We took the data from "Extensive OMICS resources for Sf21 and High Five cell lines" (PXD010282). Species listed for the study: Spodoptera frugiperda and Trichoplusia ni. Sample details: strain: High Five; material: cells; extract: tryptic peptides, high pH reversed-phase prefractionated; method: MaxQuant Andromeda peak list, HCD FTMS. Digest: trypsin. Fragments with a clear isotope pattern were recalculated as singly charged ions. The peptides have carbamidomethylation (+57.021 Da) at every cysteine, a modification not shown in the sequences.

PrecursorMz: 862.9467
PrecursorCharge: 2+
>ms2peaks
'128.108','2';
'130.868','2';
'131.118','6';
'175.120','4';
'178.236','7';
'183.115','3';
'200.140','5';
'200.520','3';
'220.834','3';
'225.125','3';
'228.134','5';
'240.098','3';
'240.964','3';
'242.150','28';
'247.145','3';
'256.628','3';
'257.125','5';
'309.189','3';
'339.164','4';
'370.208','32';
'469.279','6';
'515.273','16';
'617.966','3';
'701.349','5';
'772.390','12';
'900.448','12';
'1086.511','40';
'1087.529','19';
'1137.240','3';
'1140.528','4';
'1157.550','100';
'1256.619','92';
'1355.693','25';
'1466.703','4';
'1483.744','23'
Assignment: LQQVVAGEQAWGPWR (confidence 0.99)
Chemical formula: C79H117N23O21; Explained intensity: 85%; Cleavages seen: 10 of 14; Species: Trichoplusia ni; Stretches of unproven order: L1-Q2, G7-E8, G12-W14
Assignments: 1157.550: y(10), 1256.619: y(11), 1086.511: y(9), 370.208: b(3), 242.150: b(2), 1355.693: y(12), 1483.744: y(13), 515.273: y(4), 772.390: y(6), 900.448: y(7), 469.279: b(4), 701.349: y(5), 228.134: internal QV, 200.140: internal QV-CO, 257.125: internal QQ, 1140.528: y(10)-NH3, 175.120: y(1), 225.125: b(2)-NH3